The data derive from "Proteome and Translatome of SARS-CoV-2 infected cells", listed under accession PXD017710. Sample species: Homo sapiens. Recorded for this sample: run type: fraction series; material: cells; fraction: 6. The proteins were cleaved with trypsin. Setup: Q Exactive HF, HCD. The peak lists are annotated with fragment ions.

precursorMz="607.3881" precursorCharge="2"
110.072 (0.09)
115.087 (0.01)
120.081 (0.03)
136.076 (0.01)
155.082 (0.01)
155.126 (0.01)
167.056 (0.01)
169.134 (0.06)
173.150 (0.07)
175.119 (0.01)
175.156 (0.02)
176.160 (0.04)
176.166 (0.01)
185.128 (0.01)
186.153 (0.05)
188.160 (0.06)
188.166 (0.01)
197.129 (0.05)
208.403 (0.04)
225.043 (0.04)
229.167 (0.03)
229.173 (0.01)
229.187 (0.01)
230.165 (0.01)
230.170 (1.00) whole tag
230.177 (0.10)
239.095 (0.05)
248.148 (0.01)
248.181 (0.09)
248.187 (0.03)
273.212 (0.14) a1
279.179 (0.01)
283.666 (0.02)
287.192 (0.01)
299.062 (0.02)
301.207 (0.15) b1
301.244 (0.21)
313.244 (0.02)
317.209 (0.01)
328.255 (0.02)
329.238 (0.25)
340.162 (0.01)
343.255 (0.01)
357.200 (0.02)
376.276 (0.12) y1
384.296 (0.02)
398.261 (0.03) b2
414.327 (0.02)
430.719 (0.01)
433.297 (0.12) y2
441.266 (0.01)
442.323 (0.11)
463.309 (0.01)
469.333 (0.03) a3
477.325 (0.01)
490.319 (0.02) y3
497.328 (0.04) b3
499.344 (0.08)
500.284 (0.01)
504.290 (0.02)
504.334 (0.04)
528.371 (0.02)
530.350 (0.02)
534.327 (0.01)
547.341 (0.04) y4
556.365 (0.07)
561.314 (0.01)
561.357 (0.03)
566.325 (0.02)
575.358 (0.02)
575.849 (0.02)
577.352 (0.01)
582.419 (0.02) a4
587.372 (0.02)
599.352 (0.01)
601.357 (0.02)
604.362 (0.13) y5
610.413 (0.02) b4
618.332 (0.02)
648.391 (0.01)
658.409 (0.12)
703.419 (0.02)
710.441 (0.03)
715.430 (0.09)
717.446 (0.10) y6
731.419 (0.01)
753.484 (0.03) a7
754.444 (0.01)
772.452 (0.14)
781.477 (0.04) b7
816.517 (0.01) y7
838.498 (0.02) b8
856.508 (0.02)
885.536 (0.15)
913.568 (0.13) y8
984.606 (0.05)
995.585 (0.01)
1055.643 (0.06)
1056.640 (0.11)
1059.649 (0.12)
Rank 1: [TMT6plex]-APVIGGGGK[TMT6plex] (almost certain, 99%)
PTMs: a TMT 6/10/11-plex tag on the N-terminus and a TMT 6/10/11-plex tag on K9
Molecular formula: C49[13C]8H98N12[15N]2O14
Calculated mass: 1212.7596 Da
Matched intensity: 40%
From protein: Centrosomal protein of 76 kDa (CEP76, Q8TAP6)
Protein positions: 351-359
Taxon: Homo sapiens
Order taken from the database: none